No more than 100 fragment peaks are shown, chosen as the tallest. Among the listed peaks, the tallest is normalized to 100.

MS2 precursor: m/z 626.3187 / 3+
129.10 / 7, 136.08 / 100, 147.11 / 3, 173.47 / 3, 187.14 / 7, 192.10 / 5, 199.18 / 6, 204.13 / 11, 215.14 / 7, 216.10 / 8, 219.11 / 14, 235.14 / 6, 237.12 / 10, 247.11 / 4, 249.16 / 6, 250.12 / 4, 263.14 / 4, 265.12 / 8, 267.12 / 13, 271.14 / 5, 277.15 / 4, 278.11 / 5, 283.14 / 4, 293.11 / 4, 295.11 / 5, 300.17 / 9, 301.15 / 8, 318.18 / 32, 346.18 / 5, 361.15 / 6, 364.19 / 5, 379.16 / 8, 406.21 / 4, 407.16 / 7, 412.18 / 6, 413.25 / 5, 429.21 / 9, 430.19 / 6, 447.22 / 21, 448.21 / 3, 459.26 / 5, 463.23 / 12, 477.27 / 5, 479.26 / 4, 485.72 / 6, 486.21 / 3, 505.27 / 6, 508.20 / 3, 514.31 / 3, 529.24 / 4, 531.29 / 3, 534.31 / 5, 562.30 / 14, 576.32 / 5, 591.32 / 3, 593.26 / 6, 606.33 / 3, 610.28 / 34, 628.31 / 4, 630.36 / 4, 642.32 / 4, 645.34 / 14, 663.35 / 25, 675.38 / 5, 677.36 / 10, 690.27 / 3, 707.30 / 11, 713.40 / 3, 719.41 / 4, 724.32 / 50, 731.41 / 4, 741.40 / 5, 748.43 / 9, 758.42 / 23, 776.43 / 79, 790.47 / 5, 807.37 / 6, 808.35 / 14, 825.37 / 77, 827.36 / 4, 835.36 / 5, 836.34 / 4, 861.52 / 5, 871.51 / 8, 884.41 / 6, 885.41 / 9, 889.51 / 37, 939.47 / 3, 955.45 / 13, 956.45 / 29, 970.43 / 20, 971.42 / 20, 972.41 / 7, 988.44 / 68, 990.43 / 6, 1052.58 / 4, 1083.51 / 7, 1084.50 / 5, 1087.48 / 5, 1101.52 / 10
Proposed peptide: GK[+114.0429]YVTLIYTNYENGK
Confidence: 99%
Modifications: a diglycine remnant of ubiquitin on K2; Precursor mass error: -1.3 ppm; Share of listed intensity explained: 80%; Bond coverage: 13 of 14; Protein: Glutathione S-transferase P 1 (Gstp1, P19157); Taxon: Mus musculus; Measured neutral mass: 1875.934 Da; Order not fixed by the main ion series: G1-K2
Identified fragments: 129.10 -> y1-H2O, 136.08 -> Imm-Y, 147.11 -> y1, 187.14 -> internal TL-CO, 204.13 -> y2, 215.14 -> internal TL, 216.10 -> internal TN, 235.14 -> internal YV-CO, 237.12 -> internal YT-CO, 247.11 -> internal YT-H2O, 249.16 -> internal IY-CO, 250.12 -> internal NY-CO, 263.14 -> internal YV, 265.12 -> internal YT, 277.15 -> internal IY, 278.11 -> internal NY, 283.14 -> b2-NH3, 293.11 -> internal YE, 300.17 -> b2, 301.15 -> y3-NH3, 318.18 -> y3, 346.18 -> internal YVT-H2O, 361.15 -> internal YTN-H2O, 364.19 -> internal YVT, 379.16 -> internal YTN, 406.21 -> internal K[+114.0429]Y, 407.16 -> internal NYE, 429.21 -> y4-H2O, 430.19 -> y4-NH3, 447.22 -> y4, 463.23 -> b3, 477.27 -> internal YVTL, 485.72 -> y8-H2O 2+, 486.21 -> y8-NH3 2+, 505.27 -> internal K[+114.0429]YV, 508.20 -> internal TNYE, 534.31 -> a4, 562.30 -> b4, 593.26 -> y5-NH3, 606.33 -> internal K[+114.0429]YVT, 610.28 -> y5, 645.34 -> b5-H2O, 663.35 -> b5, 707.30 -> y6-NH3, 724.32 -> y6, 748.43 -> a6, 758.42 -> b6-H2O, 776.43 -> b6, 807.37 -> y7-H2O, 808.35 -> y7-NH3, 825.37 -> y7, 861.52 -> a7, 871.51 -> b7-H2O, 889.51 -> b7, 970.43 -> y8-H2O, 971.42 -> y8-NH3, 988.44 -> y8, 1052.58 -> b8, 1083.51 -> y9-H2O, 1084.50 -> y9-NH3, 1101.52 -> y9

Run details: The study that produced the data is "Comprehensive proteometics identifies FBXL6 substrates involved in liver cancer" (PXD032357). The sample originates from Mus musculus. Sample details: material: liver tissue; health: hepatocellular carcinoma. Protein digestion was performed with trypsin. Fragment spectra were generated by HCD and measured on Orbitrap Fusion.